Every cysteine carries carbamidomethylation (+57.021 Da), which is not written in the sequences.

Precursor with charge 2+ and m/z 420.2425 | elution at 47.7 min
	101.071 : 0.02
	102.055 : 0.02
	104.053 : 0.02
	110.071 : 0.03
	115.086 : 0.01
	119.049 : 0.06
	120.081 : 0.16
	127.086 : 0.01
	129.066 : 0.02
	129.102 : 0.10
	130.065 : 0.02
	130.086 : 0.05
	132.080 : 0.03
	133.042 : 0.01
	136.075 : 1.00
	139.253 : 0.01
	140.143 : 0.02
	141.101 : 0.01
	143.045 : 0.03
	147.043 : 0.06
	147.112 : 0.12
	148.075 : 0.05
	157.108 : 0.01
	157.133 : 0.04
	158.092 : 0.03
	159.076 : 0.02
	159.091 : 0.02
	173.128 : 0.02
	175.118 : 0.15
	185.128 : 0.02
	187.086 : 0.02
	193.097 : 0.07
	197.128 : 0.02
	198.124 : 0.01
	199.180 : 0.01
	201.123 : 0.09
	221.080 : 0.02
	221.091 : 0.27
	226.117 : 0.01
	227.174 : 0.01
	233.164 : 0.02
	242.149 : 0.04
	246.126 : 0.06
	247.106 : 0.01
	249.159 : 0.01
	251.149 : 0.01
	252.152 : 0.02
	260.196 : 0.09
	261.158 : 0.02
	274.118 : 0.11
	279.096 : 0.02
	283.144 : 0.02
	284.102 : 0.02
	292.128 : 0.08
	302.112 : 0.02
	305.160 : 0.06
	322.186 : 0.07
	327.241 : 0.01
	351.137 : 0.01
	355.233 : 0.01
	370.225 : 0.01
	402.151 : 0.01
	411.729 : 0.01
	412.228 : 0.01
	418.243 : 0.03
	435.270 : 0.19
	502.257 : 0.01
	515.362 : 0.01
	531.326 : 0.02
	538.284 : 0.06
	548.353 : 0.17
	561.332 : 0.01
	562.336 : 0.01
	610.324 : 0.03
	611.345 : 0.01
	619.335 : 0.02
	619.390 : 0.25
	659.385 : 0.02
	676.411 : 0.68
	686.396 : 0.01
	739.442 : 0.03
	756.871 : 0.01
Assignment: YGAILFR
How sure: high, 99%
Mods: none | Mass error: +0.4 ppm | Backbone bonds with an ion: 6 of 6 | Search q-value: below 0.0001 | Observed mass: 838.470 Da
Matched peaks: int(GA-CO) at 101.071, Imm-F at 120.081, int(GA) at 129.066, Imm-Y at 136.075, y1-H2O at 157.108, int(AI-CO) at 157.133, y1-NH3 at 158.092, y1 at 175.118, int(AI) at 185.128, a2 at 193.097, int(IL-CO) at 199.180, b2 at 221.091, int(IL) at 227.174, int(LF-CO) at 233.164, int(GAI) at 242.149, int(LF) at 261.158, b3-H2O at 274.118, b3 at 292.128, y2-NH3 at 305.160, y2 at 322.186, int(GAIL) at 355.233, p-NH3²⁺ at 411.729, p-NH3²⁺ 13C at 412.228, y3-NH3 at 418.243, y3 at 435.270, y4-NH3 at 531.326, y4 at 548.353, y5 at 619.390, y6-NH3 at 659.385, y6 at 676.411

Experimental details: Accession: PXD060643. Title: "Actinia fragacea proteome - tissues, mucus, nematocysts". Origin (species): Actinia fragacea. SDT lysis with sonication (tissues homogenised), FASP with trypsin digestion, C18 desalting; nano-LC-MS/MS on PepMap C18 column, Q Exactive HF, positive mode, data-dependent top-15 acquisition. The sample: material: nematocysts; extract: SDT buffer protein extract, trypsin digest. Proteins were subjected to digestion with trypsin. The mass spectrometer used for acquisition was Q Exactive HF.